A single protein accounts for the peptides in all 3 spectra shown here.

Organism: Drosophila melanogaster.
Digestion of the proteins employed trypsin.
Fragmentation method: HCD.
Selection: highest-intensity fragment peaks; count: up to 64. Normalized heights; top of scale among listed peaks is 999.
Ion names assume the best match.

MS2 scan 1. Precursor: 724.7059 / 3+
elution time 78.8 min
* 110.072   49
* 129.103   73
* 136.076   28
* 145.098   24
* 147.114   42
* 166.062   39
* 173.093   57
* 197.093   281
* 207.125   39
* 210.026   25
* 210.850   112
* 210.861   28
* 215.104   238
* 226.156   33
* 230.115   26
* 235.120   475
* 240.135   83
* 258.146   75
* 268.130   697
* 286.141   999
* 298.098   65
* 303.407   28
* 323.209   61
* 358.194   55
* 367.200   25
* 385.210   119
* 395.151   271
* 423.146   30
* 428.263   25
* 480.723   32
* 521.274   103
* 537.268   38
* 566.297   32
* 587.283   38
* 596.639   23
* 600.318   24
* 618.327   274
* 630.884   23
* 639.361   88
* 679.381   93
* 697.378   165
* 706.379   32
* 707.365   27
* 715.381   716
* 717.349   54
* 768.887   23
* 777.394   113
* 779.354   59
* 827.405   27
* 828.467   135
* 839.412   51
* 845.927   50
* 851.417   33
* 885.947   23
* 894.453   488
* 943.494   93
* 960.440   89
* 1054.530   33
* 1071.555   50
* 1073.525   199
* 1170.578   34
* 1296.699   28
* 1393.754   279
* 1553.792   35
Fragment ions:
147.114 y1 +K
367.200 y3 +GY
521.274 y5 +PG
618.327 y6 +P
715.381 y7 +P
358.194 y7^2
828.467 y8 +L
943.494 y9 +D
1071.555 y10 +Q
1296.699 y12 +PK
1393.754 y13 +P
697.378 y13^2
1553.792 y14 +C(+57.02)
777.394 y14^2
845.927 y15^2 +H
894.453 y16^2 +P
215.104 b2 +(+42.01)-AT
286.141 b3 +A
385.210 b4 +V
779.354 b7 +PHC(+57.02)
129.103 y1-H2O
1054.530 y10-NH3
885.947 y16-NH3^2
197.093 b2-H2O
268.130 b3-H2O
768.887 b14-H2O^2
258.146 a3
145.098 internal-TA-CO
173.093 internal-TA
207.125 internal-PH-CO
226.156 internal-PK
235.120 internal-PH
298.098 internal-HC(+57.02)
323.209 internal-PPK
395.151 internal-PHC(+57.02)
566.297 internal-PPKQD
679.381 internal-PPKQDL
717.349 internal-PHC(+57.02)PPK
110.072 H immonium
136.076 Y immonium
Sequences that fit:
* (+42.01)-ATAVPHC(+57.02)PPKQDLPPPGGYK | 99%

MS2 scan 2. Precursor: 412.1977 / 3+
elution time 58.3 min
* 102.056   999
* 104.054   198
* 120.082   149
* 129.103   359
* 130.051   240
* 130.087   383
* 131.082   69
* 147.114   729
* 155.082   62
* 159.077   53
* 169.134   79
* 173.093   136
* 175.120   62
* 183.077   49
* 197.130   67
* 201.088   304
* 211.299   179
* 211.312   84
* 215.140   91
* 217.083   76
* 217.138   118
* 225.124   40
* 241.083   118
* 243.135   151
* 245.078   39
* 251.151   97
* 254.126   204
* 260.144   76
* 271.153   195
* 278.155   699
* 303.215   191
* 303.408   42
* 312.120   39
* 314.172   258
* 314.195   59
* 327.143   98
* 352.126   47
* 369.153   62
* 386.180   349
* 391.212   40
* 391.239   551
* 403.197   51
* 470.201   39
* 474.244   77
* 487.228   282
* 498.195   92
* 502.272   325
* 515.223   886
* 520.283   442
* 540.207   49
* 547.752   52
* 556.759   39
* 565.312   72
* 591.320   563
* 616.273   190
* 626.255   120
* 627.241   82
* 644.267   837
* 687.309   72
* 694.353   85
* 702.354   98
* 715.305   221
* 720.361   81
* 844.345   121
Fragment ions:
147.114 y1 +K
278.155 y2 +M
391.239 y3 +L
520.283 y4 +E
591.320 y5 +A
720.361 y6 +E
271.153 b2 +NR
386.180 b3 +D
515.223 b4 +E
644.267 b5 +E
715.305 b6 +A
844.345 b7 +E
129.103 y1-H2O
130.087 y1-NH3
260.144 y2-H2O
502.272 y4-H2O
702.354 y6-H2O
254.126 b2-NH3
369.153 b3-NH3
498.195 b4-NH3
626.255 b5-H2O
627.241 b5-NH3
487.228 a4
616.273 a5
687.309 a6
173.093 internal-EA-CO
183.077 internal-EA-H2O
201.088 internal-EA
215.140 internal-EL-CO
217.083 internal-DE-CO
225.124 internal-EL-H2O
243.135 internal-EL
245.078 internal-DE
314.172 internal-AEL
102.056 E immonium
104.054 M immonium
Sequences that fit:
* NRDEEAELMK | 99%

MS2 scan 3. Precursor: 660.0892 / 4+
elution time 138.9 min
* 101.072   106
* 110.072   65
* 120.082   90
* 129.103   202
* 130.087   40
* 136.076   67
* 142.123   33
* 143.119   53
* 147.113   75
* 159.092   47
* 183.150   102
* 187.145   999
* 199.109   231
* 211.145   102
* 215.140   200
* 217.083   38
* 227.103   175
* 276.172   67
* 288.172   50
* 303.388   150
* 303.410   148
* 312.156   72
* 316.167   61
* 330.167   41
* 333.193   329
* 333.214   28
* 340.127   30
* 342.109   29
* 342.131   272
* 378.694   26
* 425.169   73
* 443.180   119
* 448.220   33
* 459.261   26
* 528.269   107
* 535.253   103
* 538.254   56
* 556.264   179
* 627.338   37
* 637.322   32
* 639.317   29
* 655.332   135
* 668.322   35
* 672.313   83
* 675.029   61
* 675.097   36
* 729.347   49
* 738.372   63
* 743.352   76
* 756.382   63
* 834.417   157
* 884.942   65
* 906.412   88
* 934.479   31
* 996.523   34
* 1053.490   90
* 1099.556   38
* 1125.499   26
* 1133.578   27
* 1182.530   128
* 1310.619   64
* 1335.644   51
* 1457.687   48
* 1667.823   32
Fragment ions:
147.113 y1 +K
333.193 y2 +W
448.220 y3 +D
535.253 y4 +S
672.313 y5 +H
743.352 y6 +A
906.412 y7 +Y
1053.490 y8 +F
1182.530 y9 +E
1310.619 y10 +K
1457.687 y11 +F
729.347 y11^2
1667.823 y13 +PI
834.417 y13^2
884.942 y14^2 +T
934.479 y15^2 +V
215.140 b2 +TL
556.264 b5 +PED
129.103 y1-H2O
130.087 y1-NH3
316.167 y2-NH3
538.254 b5-H2O
187.145 a2
528.269 a5
183.150 internal-LP-CO
199.109 internal-TP
211.145 internal-LP
217.083 internal-DT
227.103 internal-PE
276.172 internal-FK
312.156 internal-DTL-H2O
330.167 internal-DTL
340.127 internal-HSD
342.131 internal-PED
443.180 internal-PEDT
459.261 internal-TPIF
655.332 internal-PEDTLV
110.072 H immonium
120.082 F immonium
136.076 Y immonium
159.092 W immonium
Sequences that fit:
* TLPEDTLVTPIFKEFYAHSDWK | 99%

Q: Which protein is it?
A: NADH dehydrogenase [ubiquinone] 1 alpha subcomplex subunit 13 (ND-B16.6, Q9W402).

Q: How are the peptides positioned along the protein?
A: ATAVPHCPPKQDLPPPGGYK (2-21), NRDEEAELMK (94-103), TLPEDTLVTPIFKEFYAHSDWK (121-142).

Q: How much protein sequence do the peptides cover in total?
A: They cover 52 of 154 residues (34%).